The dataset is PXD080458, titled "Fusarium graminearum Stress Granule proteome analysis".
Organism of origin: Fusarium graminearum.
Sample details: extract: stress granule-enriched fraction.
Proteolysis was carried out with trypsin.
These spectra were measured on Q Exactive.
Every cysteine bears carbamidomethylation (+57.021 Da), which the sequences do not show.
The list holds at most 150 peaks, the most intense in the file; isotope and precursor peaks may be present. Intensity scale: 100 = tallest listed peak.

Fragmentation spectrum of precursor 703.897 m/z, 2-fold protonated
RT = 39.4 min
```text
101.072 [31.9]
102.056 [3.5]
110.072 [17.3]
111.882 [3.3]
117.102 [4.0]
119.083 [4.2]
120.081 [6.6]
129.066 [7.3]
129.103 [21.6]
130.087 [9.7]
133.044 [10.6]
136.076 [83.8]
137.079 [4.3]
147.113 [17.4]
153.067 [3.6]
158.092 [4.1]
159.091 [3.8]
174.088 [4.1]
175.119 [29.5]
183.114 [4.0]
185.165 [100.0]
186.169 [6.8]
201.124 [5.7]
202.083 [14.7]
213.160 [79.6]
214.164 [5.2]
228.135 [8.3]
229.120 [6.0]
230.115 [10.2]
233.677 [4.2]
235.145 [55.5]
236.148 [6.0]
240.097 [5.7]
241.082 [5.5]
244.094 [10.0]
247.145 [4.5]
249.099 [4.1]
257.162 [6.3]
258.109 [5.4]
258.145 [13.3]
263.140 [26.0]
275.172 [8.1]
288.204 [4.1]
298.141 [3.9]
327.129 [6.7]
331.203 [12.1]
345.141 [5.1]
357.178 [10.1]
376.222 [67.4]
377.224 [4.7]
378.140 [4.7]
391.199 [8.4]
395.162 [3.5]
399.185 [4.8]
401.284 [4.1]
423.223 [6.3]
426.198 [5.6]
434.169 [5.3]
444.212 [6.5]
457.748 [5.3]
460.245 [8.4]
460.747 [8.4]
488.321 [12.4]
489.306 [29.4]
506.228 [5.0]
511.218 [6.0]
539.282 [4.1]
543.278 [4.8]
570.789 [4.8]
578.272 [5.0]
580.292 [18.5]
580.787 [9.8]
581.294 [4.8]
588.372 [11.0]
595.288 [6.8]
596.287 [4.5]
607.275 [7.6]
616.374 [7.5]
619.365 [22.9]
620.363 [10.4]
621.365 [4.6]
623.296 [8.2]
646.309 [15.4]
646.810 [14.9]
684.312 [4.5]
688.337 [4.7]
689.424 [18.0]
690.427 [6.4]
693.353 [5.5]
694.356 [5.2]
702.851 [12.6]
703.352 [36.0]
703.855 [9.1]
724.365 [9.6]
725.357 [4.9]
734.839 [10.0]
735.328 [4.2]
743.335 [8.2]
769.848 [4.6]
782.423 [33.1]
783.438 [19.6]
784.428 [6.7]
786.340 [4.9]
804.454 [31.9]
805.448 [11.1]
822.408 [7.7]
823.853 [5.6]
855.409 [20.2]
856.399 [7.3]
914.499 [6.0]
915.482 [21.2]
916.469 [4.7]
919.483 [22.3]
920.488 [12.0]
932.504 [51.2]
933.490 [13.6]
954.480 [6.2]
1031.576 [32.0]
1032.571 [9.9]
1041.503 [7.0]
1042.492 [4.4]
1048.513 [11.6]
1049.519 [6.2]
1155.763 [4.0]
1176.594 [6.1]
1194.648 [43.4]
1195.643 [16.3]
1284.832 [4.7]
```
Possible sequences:
- IVYVQDTVLTQK | confident
Modifications: none | Theoretical neutral mass: 1405.7817 Da | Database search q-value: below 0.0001 | Neutral mass: 1405.779 Da
Matched peaks:
mz,ion
147.113,y1 +K
275.172,y2 +Q
489.306,y4 +LT
588.372,y5 +V
689.424,y6 +T
804.454,y7 +D
932.504,y8 +Q
1194.648,y10 +YV
213.160,b2 +IV
376.222,b3 +Y
1031.576,b9
129.103,y1-H2O
130.087,y1-NH3
257.162,y2-H2O
258.145,y2-NH3
914.499,y8-H2O
915.482,y8-NH3
457.748,y8-H2O^2
185.165,a2
183.114,internal TV-H2O
201.124,internal TV
228.135,internal VQ
230.115,internal TQ
235.145,internal VY-CO
244.094,internal QD
263.140,internal VY
327.129,internal QDT-H2O
345.141,internal QDT
391.199,internal YVQ
444.212,internal VQDT
506.228,internal YVQD
101.072,immonium Q
136.076,immonium Y
137.079,immonium Y 13C
186.169,a2 13C
214.164,b2 13C
236.148,internal VY-CO 13C
377.224,b3 13C
690.427,y6 13C
1032.571,b9 13C
1195.643,y10 13C
Likely co-fragmented peptide: LDQEHYMSLIR, 2+, precursor 702.85. Ions: y1 175.119, b2 229.120, y2 288.204, b3 357.178, y3 401.284, y4 488.321, y5 619.365, y6 782.423, b6 786.340, y7 919.483